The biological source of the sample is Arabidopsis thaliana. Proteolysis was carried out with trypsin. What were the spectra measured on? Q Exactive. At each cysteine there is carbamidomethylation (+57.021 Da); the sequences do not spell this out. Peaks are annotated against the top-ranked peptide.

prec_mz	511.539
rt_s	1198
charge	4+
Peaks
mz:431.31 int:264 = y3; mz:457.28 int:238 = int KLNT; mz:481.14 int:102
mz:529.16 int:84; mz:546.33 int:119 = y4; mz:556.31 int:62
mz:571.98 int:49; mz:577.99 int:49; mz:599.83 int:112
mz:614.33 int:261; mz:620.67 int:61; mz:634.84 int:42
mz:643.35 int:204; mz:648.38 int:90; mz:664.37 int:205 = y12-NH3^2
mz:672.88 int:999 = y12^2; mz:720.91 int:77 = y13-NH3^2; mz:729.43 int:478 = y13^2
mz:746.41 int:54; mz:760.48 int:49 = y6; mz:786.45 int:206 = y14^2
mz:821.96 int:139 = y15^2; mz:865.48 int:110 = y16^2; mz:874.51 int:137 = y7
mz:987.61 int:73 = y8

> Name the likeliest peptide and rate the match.
ALESANLGGDKLNTIDKRK
Estimated confidence: 99%

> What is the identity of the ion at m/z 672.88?
The peak at m/z 672.88 is the ion y12^2, which here means the last 12 residues (GGDKLNTIDKRK), charge 2+.

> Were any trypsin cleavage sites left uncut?
The missed-cleavage count is 3, with no cut after K11, K17 and R18.